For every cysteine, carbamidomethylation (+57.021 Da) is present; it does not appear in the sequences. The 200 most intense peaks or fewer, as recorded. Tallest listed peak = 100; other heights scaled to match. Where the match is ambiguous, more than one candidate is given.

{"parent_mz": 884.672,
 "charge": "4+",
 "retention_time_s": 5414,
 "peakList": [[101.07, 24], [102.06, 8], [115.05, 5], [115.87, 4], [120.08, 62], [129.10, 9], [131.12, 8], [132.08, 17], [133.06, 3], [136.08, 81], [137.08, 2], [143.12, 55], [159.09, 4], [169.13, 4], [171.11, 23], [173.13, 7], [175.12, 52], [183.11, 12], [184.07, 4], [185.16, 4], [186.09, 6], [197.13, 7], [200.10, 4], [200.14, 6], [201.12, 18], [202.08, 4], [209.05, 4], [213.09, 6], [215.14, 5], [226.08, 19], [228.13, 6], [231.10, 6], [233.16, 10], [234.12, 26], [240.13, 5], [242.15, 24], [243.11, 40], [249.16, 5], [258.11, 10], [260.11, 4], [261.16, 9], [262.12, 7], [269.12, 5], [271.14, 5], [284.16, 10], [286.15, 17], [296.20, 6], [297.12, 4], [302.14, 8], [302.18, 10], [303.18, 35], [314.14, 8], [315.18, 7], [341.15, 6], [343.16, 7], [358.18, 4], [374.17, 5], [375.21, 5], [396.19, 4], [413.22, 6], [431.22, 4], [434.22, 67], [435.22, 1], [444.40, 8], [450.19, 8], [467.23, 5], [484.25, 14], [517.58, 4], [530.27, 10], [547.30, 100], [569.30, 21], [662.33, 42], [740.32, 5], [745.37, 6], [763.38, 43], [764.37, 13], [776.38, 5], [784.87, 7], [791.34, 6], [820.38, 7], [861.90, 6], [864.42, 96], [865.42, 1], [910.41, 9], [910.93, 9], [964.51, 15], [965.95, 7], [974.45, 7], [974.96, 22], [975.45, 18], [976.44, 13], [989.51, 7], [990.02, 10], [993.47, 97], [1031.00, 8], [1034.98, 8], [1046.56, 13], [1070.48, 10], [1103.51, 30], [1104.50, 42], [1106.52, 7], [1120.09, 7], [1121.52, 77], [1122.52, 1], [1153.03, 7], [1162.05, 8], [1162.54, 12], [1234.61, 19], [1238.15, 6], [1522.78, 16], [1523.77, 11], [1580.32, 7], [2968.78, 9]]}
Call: GLNQASTNASNGVNFIQVTEAYLQETTDIMQR with a sodium ion in place of a proton (+21.982 Da); the site is not settled
Posterior probability: 0.90
Other contenders: nothing close
From protein: Flagellin (flaB, A0A0B7GSK7)
Protein positions: 58-89
Annotated peaks:
y1 175.12
y2 303.18
y3 434.22
y4 547.30
y5 662.33
y6 763.38
y7 864.42
y8 993.47
y9 1121.52
y10 1234.61
y16^2+ 974.45
y17^2+ 1031.00
b2 171.11
b4 413.22
b5 484.25
y2-NH3 286.15
y4-NH3 530.27
y6-H2O 745.37
y8-NH3 976.44
y9-H2O 1103.51
y9-NH3 1104.50
y16-NH3^2+ 965.95
b4-NH3 396.19
b5-NH3 467.23
a2 143.12
int. VT-CO 173.13
int. VT-H2O 183.11
int. SN-H2O 184.07
int. NA 186.09
int. QA 200.10
int. LN-CO 200.14
int. VT 201.12
int. SN 202.08
int. ET-H2O 213.09
int. LN 228.13
int. ET 231.10
int. FI-CO 233.16
int. NF-CO 234.12
int. IQ 242.15
int. NQ 243.11
int. QE 258.11
int. MQ 260.11
int. FI 261.16
int. NF 262.12
int. NGV 271.14
int. SNGV 358.18
int. NFI 375.21
immonium Q 101.07
immonium E 102.06
immonium F 120.08
immonium Y 136.08
immonium Y M+1 137.08
y3 M+1 435.22
y7 M+1 865.42
y9 M+1 1122.52

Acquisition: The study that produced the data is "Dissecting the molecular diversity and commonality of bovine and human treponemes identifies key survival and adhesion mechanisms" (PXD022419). Sample details: material: cell pellet. The peptides result from digestion with trypsin. MS/MS acquired on Q Exactive.